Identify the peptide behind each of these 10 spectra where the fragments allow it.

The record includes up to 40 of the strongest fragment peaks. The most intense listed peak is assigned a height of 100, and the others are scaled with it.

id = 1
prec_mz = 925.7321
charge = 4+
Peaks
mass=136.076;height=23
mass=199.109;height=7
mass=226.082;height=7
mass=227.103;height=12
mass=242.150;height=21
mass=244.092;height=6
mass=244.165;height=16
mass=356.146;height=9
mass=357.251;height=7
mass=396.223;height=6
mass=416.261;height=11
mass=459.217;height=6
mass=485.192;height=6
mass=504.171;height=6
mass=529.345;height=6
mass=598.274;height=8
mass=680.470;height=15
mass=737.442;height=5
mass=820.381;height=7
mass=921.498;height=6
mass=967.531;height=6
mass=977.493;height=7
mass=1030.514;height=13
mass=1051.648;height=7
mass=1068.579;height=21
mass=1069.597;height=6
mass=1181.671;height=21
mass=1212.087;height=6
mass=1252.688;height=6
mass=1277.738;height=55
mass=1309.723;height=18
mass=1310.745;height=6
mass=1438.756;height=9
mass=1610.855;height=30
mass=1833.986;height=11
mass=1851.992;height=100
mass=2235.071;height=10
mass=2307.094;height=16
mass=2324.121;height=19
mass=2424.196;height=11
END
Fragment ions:
136.08,imm Y
244.17,y2
356.15,internal-PEE
357.25,y3
459.22,b7++
485.19,internal-PEEE
598.27,internal-PEEEL
680.47,y6
820.38,b6
1030.51,b8
1051.65,y9
1212.09,b21++
1277.74,y11
2235.07,b19-H2O
2307.09,b20-NH3
2324.12,b20
Proposed peptide: QRYWGEPIPVIHWEDGTSTAVPEEELPLILPK [0.90]

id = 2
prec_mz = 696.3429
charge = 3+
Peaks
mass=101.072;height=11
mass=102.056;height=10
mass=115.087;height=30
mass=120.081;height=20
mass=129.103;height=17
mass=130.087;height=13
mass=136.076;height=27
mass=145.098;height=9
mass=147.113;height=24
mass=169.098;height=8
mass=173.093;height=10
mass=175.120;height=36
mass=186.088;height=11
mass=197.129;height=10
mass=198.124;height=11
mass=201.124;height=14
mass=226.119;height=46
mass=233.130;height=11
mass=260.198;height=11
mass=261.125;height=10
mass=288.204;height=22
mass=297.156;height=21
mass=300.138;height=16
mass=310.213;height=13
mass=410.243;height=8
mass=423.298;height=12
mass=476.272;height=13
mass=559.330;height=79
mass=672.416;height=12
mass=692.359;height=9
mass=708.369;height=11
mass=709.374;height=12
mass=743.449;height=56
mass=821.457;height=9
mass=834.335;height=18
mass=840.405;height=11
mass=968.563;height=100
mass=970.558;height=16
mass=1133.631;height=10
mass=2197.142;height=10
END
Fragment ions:
101.07,imm Q
129.10,y1-H2O
130.09,y1-NH3
145.10,a2
147.11,y1
169.10,internal-PA
173.09,b2
198.12,internal-PQ-CO
201.12,internal-LS
226.12,internal-PQ
260.20,y2
297.16,internal-PQA
300.14,internal-PAM
410.24,internal-PQAI
476.27,y9-NH3++
559.33,y5
672.42,y6
743.45,y7
834.34,b8
968.56,y9
Proposed peptide: TAGDC[+71.0371]LSDIGDPQAIPAMIK [0.90]

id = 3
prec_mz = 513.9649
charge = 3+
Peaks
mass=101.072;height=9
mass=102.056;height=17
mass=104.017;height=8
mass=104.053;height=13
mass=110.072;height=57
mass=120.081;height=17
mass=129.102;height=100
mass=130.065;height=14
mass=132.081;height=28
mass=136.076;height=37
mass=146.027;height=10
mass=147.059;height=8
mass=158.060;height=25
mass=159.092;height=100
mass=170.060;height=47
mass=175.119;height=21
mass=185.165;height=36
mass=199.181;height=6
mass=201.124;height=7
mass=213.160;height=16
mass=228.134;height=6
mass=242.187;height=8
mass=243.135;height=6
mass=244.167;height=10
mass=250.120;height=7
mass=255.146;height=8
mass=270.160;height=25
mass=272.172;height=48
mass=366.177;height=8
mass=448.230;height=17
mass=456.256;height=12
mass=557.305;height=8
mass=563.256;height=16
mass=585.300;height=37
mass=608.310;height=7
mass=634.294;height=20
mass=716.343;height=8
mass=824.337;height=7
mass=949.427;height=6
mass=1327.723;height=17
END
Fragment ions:
101.07,imm Q
175.12,y1
185.17,a2
213.16,b2
456.26,b8++
1327.72,y12
Proposed peptide: IVLC[+71.0371]TGRPIGGVQR [0.60] or other [0.40]

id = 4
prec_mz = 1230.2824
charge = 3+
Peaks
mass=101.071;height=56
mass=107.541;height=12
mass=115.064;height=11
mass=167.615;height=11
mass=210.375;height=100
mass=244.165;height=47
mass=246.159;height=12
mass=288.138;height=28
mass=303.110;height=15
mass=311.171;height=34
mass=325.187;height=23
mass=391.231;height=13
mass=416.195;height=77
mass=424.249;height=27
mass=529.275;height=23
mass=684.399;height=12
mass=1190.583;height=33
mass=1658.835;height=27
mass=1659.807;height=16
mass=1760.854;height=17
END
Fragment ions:
101.07,imm Q
244.17,y2
288.14,b2
303.11,internal-C[+71.0371]Q
325.19,internal-PLN
391.23,y3
416.20,b3
529.28,b4
1190.58,y10
1658.84,y14
Proposed peptide: IC[+71.0371]QLMTGQGGWPLNVFITPDQKPFYAGTYFPK [0.60] or other [0.40]

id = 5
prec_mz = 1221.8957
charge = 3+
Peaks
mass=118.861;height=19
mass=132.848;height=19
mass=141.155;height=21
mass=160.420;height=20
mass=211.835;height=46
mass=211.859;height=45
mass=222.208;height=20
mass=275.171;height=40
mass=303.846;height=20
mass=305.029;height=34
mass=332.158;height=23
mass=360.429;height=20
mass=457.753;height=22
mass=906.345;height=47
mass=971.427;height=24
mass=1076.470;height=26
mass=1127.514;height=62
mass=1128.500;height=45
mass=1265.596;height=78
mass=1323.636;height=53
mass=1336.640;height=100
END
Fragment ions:
275.17,y3
971.43,b9
1127.51,b11
1265.60,y12
1323.64,b13
1336.64,y13
Proposed peptide: GQYHAGEIDGVPVPAYTDEDNVAPDSNTETFVAGK [0.60] or other [0.40]

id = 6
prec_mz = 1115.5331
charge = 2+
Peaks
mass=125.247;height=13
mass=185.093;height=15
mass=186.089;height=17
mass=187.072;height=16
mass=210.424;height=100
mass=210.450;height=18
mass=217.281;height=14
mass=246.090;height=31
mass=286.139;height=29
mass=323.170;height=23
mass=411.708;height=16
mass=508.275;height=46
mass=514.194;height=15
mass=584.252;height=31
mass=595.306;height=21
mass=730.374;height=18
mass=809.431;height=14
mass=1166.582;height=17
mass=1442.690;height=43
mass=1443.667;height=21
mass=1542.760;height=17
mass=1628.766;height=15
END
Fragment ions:
185.09,internal-SP
186.09,internal-NA
187.07,b2
246.09,internal-MN
286.14,b3
508.28,y4
514.19,b5-NH3
584.25,b6-H2O
595.31,y5
809.43,y7
1166.58,y10
1442.69,y12
Proposed peptide: EGVMNASVEFDIETLSPTYK [0.90]

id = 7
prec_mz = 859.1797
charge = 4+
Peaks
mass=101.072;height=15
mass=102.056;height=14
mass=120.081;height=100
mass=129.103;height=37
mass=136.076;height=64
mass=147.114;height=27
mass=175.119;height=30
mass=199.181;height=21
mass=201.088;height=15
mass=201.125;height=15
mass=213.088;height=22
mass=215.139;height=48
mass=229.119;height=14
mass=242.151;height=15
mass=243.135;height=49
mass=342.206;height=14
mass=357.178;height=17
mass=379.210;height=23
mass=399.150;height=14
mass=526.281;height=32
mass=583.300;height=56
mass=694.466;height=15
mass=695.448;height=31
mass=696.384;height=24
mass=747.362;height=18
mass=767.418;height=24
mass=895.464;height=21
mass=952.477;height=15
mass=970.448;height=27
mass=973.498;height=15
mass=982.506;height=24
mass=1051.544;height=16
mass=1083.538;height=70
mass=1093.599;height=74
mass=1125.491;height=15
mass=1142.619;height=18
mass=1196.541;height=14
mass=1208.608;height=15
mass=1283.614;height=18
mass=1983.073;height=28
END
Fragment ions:
101.07,imm Q
102.06,a1
120.08,imm F
129.10,y1-H2O
147.11,y1
215.14,a2
243.14,b2
357.18,internal-LDQ
695.45,y6-H2O
767.42,y21+++
1983.07,y18
Proposed peptide: EILDQGM[Oxidation]ESDGFIFNLGHGVFPDVSPEVLKK [0.60] or other [0.40]

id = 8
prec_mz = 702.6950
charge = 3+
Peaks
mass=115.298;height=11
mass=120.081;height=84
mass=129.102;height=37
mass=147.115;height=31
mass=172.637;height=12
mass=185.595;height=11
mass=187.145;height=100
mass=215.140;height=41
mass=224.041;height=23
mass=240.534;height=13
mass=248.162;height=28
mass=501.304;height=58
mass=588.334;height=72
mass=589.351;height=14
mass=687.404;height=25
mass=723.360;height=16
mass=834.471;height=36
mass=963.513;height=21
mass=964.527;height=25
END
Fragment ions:
120.08,imm F
129.10,y1-H2O
147.12,y1
187.15,a2
215.14,b2
248.16,y2
501.30,y5
588.33,y6
687.40,y7
834.47,y8
963.51,y9
Proposed peptide: TIENQSGQATIEFVSGPVTK [0.90]

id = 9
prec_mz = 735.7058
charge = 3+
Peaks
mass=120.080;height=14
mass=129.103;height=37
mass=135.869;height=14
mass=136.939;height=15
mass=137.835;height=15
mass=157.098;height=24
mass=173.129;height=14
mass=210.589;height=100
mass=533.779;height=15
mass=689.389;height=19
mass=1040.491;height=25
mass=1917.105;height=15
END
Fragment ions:
120.08,imm F
129.10,a2
157.10,b2
533.78,y9++
689.39,y6
1040.49,b10
Proposed peptide: GVEERPDGVTVTFEVKGEEK [0.60] or other [0.40]

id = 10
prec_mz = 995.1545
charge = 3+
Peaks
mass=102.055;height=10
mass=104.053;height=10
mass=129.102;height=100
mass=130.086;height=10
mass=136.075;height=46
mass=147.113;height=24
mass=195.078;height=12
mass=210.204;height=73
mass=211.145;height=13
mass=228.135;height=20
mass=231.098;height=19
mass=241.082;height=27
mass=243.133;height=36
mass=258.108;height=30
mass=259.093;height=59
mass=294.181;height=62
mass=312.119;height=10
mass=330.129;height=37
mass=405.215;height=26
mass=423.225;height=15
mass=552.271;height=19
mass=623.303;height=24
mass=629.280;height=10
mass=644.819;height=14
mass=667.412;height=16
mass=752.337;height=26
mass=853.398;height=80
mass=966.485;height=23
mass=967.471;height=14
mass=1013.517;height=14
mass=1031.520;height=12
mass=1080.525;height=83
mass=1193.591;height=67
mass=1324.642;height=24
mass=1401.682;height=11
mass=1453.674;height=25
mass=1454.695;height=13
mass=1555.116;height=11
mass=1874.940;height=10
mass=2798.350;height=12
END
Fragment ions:
102.06,a1
104.05,imm M
129.10,y1-H2O
130.09,y1-NH3
136.08,imm Y
147.11,y1
211.15,internal-PL
228.14,internal-VQ
231.10,a2
241.08,b2-H2O
243.13,internal-EL
258.11,internal-QE
259.09,b2
294.18,y2
312.12,b3-H2O
330.13,b3
405.22,y3-H2O
423.23,y3
552.27,y4
623.30,y5
644.82,b11++
752.34,y6
853.40,y7
966.49,y8
1013.52,b9-H2O
1031.52,b9
1080.53,y9
1193.59,y10
1324.64,y11
1453.67,y12
Proposed peptide: EEAYKPLTVQELEEMLNITEAEEFK [0.99]

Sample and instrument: Derived from Bacillus subtilis subsp. subtilis str. 168. Protein cleavage by trypsin. Instrument used: Q Exactive.